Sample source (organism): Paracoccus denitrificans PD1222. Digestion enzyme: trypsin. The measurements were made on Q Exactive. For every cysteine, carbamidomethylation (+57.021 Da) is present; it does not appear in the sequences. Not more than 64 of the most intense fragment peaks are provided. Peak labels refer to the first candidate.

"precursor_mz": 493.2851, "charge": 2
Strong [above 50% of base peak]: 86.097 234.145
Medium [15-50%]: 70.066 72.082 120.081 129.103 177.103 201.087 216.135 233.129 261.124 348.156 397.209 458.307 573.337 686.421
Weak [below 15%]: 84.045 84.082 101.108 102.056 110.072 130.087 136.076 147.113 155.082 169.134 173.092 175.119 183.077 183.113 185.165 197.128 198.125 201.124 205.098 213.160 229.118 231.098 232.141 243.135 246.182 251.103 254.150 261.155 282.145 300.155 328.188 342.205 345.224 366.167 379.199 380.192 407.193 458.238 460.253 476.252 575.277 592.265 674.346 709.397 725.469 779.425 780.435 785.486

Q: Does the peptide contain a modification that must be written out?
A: No, there is none to report.

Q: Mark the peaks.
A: 175.119 [y1], 232.141 [y2], 345.224 [y3], 458.307 [y4], 573.337 [y5], 686.421 [y6], 785.486 [y7], 201.087 [b2], 300.155 [b3], 183.077 [b2-H2O], 282.145 [b3-H2O], 102.056 [a1], 173.092 [a2], 328.188 [internal VLD], 342.205 [internal LDI], 72.082 [V immonium], 84.045 [E-H2O immonium], 86.097 [L/I immonium]

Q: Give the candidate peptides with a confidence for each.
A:
  EAVLDILGR (fairly confident)
Another precursor seems to contribute: TEFDVVLVDAGANK/3 at m/z 493.26, with 147.113 [y1], 231.098 [b2], 261.155 [y2], 460.253 [y5], 575.277 [y6], 592.265 [b5], 674.346 [y7]